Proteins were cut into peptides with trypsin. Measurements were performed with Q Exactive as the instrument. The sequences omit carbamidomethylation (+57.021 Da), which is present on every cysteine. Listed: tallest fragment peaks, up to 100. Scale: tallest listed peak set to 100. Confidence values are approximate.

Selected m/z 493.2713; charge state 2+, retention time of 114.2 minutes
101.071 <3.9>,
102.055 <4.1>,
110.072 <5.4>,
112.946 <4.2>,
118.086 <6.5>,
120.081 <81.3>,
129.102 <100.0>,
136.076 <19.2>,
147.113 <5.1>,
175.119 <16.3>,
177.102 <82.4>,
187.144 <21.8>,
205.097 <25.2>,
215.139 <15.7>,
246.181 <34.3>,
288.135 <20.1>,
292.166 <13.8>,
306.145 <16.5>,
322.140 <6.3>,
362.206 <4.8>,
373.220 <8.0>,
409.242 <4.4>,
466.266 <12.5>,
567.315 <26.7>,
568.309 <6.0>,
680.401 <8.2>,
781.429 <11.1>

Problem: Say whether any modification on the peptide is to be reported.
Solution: Negative.

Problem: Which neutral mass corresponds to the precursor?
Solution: 984.528 Da. Working: subtract the proton mass 1.00728 from the m/z, then multiply by 2.

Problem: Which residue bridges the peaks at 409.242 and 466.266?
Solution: With a residue mass of 57.021, glycine (G) matches the gap of 57.024.

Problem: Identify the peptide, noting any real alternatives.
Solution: GFTITGYKV
Match confidence: secure, 99%

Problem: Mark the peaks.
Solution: y1 = 118.086 | y2 = 246.181 | y3 = 409.242 | y4 = 466.266 | y5 = 567.315 | y6 = 680.401 | b2 = 205.097 | b3 = 306.145 | b3-18 = 288.135 | a2 = 177.102 | int(TI-28) = 187.144 | int(TI) = 215.139 | int(YK) = 292.166 | int(TGY) = 322.140 | int(FTI) = 362.206 | imm. F = 120.081 | imm. Y = 136.076

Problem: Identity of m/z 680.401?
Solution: The annotation at m/z 680.401 is y6, which stands for the last 6 residues (ITGYKV), charge 1+.

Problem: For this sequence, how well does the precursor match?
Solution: The m/z should be 493.2713 in theory, so the error is 0.0 ppm.